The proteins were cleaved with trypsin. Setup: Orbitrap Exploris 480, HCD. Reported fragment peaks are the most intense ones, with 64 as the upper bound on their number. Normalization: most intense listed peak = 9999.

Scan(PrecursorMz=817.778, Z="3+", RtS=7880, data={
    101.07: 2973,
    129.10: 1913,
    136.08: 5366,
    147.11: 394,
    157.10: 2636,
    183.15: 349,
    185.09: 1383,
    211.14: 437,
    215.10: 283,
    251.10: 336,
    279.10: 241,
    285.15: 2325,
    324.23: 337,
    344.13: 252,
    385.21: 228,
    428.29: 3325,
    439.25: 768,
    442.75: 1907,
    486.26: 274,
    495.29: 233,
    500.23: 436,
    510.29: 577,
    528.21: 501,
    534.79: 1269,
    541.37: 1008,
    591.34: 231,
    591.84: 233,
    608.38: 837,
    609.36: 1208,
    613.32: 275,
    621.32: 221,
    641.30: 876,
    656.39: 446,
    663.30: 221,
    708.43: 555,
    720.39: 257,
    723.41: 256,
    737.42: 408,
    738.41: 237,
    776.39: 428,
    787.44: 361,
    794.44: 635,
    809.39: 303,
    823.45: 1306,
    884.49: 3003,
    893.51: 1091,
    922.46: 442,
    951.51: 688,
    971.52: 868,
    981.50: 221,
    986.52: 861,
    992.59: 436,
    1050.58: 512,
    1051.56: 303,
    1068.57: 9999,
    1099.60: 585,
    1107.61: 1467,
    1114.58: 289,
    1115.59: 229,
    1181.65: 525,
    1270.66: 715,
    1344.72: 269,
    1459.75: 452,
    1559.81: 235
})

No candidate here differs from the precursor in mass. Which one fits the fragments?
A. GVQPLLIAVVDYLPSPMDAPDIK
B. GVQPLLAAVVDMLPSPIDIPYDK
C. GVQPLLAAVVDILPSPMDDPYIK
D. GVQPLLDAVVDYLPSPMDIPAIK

Best fit: D
b and y ions matched in the spectrum: 6 for A, 6 for B, 6 for C and 24 for D.

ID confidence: very high, 99%
Peak annotations: 147.11: y1, 428.29: y4, 541.37: y5, 656.39: y6, 787.44: y7, 884.49: y8, 442.75: y8++, 971.52: y9, 486.26: y9++, 1068.57: y10, 534.79: y10++, 1181.65: y11, 591.34: y11++, 1344.72: y12, 1459.75: y13, 157.10: b2, 285.15: b3, 495.29: b5, 608.38: b6, 723.41: b7, 794.44: b8, 893.51: b9, 1107.61: b11, 1270.66: b12, 129.10: a2, 183.15: internal PL-CO, 185.09: internal PS, 211.14: internal PL, 215.10: internal VD, 251.10: internal DY-CO, 279.10: internal DY, 324.23: internal PLL, 344.13: internal PMD, 385.21: internal DAVV, 439.25: internal PLLD, 510.29: internal PLLDA, 528.21: internal PSPMD, 609.36: internal PLLDAV, 641.30: internal PSPMDI, 101.07: imm Q, 136.08: imm Y, 591.84: y11++ isotope